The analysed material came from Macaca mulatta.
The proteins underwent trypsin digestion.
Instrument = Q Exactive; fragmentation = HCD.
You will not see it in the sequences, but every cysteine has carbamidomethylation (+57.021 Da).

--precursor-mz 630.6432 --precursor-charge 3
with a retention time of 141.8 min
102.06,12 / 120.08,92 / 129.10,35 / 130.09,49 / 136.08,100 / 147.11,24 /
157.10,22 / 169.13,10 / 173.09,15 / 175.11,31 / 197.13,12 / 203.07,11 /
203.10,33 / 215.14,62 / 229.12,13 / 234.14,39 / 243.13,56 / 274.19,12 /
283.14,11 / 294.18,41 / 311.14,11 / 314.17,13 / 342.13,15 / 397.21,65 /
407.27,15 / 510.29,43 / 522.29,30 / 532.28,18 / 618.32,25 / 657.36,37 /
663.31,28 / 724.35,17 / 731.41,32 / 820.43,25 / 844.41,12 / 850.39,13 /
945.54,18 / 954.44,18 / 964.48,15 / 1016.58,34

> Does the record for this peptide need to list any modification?
No reportable modification.

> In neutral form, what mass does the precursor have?
1888.908 Da, the result of (m/z minus 1.00728) times 3.

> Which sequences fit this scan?
TTPPVLDSDGSYFLYSK
Confidence: 99%

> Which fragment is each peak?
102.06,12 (unassigned) / 120.08,92 (Imm-F) / 129.10,35 (y1-18) / 130.09,49 (y1-17) / 136.08,100 (Imm-Y) / 147.11,24 (y1) /
157.10,22 (unassigned) / 169.13,10 (int. PV-28) / 173.09,15 (unassigned) / 175.11,31 (a2) / 197.13,12 (int. PV) / 203.07,11 (int. DS) /
203.10,33 (b2) / 215.14,62 (unassigned) / 229.12,13 (int. LD) / 234.14,39 (y2) / 243.13,56 (unassigned) / 274.19,12 (unassigned) /
283.14,11 (int. YF-28) / 294.18,41 (int. PPV) / 311.14,11 (int. YF) / 314.17,13 (unassigned) / 342.13,15 (unassigned) / 397.21,65 (b4) /
407.27,15 (int. PPVL) / 510.29,43 (y4) / 522.29,30 (int. PPVLD) / 532.28,18 (unassigned) / 618.32,25 (unassigned) / 657.36,37 (y5) /
663.31,28 (unassigned) / 724.35,17 (unassigned) / 731.41,32 (unassigned) / 820.43,25 (y6) / 844.41,12 (y15^2) / 850.39,13 (unassigned) /
945.54,18 (unassigned) / 954.44,18 (unassigned) / 964.48,15 (y8) / 1016.58,34 (unassigned)

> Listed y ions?
y1, y2, y4, y5, y6, y8 and y15.

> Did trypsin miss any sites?
No missed cleavages.